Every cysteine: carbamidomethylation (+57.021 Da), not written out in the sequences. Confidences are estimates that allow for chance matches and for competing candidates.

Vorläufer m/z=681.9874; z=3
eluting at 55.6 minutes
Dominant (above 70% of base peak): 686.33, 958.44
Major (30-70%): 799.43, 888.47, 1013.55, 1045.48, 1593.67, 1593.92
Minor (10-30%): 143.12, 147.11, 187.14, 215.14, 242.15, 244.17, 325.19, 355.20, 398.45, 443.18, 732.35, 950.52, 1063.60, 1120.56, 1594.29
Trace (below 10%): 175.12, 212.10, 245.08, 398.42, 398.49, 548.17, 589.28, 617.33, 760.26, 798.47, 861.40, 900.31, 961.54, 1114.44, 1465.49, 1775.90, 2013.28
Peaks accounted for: y1 +K (147.11) | y2 +P (244.17) | y5 +TDE (589.28) | y6 +P (686.33) | y7 +L (799.43) | y9 +TI (1013.55) | b5 (548.17) | b7 +PD (760.26) | y3-H2O (355.20) | b9-H2O (900.31) | b11-H2O (1114.44) | int. PTDE (443.18)
Interpretation: CDANSPDASITILPTDEPK, 90%
Theoretical neutral mass: 2042.9467 Da
Error: -3.1 ppm
Explained intensity: 36%
Bond coverage: 8 of 18
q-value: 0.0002
Protein match: Erythrocyte membrane protein, putative (A0A5K4F7L8)
Species: Schistosoma mansoni
Residues whose order the peaks leave open: C1-S5, P6-D7, A8-I10, T11-I12, T15-E17
Probably co-isolated: FGISPEDIEEAR, charge 2, m/z 681.83; its peaks: y1 (175.12) | y5 (617.33) | y6 (732.35) | y7 (861.40) | y8 (958.44) | y9 (1045.48)

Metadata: This sample is of Schistosoma mansoni origin. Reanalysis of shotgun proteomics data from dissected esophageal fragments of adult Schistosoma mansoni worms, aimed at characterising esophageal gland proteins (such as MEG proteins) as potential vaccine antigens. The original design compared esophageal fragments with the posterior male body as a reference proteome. Sample details: material: esophageal fragment of adult worm; time: adult, 45 days after mouse infection. The peptides result from digestion with trypsin. The data come from Q Exactive HF.